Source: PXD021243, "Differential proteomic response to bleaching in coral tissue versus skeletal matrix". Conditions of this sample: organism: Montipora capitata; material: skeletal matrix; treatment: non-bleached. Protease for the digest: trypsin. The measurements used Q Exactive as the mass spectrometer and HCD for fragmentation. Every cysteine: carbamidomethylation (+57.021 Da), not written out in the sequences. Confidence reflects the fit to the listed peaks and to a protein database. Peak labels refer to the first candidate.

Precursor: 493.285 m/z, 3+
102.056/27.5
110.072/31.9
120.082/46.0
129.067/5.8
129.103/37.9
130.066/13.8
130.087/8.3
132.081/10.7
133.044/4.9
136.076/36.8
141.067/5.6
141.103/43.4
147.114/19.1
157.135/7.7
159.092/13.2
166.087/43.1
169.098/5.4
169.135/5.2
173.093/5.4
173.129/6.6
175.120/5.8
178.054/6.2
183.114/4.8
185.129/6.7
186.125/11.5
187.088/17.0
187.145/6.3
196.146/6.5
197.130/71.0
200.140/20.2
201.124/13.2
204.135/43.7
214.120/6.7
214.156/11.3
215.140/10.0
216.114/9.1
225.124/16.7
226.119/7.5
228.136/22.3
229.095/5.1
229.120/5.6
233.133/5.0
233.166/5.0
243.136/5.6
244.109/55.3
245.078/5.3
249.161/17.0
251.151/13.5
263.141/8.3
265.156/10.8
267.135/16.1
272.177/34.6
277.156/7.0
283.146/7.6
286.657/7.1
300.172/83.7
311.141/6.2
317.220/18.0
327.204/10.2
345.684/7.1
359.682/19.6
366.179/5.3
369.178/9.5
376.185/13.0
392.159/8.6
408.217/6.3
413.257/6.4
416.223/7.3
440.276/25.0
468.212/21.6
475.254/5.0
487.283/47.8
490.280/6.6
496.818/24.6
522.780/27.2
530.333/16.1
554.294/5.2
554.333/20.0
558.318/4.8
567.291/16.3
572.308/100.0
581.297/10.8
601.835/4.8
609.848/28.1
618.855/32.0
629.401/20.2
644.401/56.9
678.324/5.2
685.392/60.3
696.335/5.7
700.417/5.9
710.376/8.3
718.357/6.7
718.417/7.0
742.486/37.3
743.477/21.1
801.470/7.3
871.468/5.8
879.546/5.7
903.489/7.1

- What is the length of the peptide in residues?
  Number of residues: 13.

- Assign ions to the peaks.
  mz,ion
487.28,precursor-H2O³⁺
204.14,y2
129.10,y1-H2O
742.49,y7
618.86,y11²⁺
110.07,immonium H
609.85,y11-H2O²⁺
102.06,immonium E
522.78,b9-H2O²⁺
440.28,y8²⁺
496.82,y9²⁺
468.21,b4-H2O
629.40,y6
554.33,y10²⁺
359.68,b6-H2O²⁺
147.11,y1
317.22,y3
225.12,b2-NH3
530.33,y5
186.13,y2-H2O
214.16,a2
581.30,b5-H2O
327.20,int LVN
130.09,y1-NH3
416.22,b7-H2O²⁺
718.36,b6-H2O
879.55,y8
366.18,int DLH

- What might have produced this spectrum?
  QLEDLHLVNVLGK
Confidence in the match: 99%

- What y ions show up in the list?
  y1, y2, y3, y5, y6, y7, y8, y9, y10 and y11.

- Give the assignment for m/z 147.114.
  Ion: y1. m/z: 147.114. Corresponds to the last residue (K), charge 1+.

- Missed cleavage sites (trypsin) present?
  No, none.